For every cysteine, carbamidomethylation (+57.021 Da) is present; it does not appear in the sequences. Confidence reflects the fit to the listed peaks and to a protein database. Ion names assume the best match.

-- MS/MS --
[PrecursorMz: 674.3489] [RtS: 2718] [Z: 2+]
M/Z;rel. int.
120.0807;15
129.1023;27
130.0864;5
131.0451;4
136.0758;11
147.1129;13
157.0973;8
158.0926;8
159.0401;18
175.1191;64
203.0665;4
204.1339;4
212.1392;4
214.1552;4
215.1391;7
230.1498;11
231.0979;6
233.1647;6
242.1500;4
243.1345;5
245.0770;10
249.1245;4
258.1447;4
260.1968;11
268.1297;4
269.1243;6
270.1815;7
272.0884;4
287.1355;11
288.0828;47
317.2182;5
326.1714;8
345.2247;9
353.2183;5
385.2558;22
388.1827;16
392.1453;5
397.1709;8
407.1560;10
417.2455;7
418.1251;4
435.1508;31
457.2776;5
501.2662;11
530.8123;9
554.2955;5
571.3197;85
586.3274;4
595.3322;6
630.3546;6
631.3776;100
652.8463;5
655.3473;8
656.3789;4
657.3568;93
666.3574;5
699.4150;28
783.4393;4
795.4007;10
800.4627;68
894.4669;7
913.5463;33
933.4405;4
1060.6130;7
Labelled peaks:
m/z 120.0807: imm. F
m/z 131.0451: a1
m/z 158.0926: y1-NH3
m/z 159.0401: b1
m/z 175.1191: y1
m/z 212.1392: internal-TK-H2O
m/z 215.1391: internal-LT
m/z 230.1498: internal-TK
m/z 288.0828: b2
m/z 326.1714: internal-PEV
m/z 345.2247: y3
m/z 407.1560: a3
m/z 435.1508: b3
m/z 457.2776: y8²⁺
m/z 530.8123: y9²⁺
m/z 554.2955: y5-NH3
m/z 571.3197: y5
m/z 586.3274: y10-H2O²⁺
m/z 595.3322: y10²⁺
m/z 699.4150: y6
m/z 783.4393: y7-NH3
m/z 800.4627: y7
m/z 913.5463: y8
m/z 1060.6130: y9
Peptide candidates:
1. (carb)-DEFLTKPEVAR - 99%
Mods: carbamylation on the N-terminus | Molecular formula: C59H94N16O20 | Calculated mass: 1346.6830 Da | Mass error: +0.2 ppm | Intensity explained: 50% | Backbone bonds with an ion: 8 of 10

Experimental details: Sample from Homo sapiens. Conditions of this sample: clinical group: histologically normal; time: adult; material: CD4+ T cells; extract: basic reversed-phase peptide fractionation; method: basic reversed-phase fractionation, LTQ Orbitrap Elite; fraction: 19. Protein cleavage by trypsin. Ion dissociation was performed by HCD.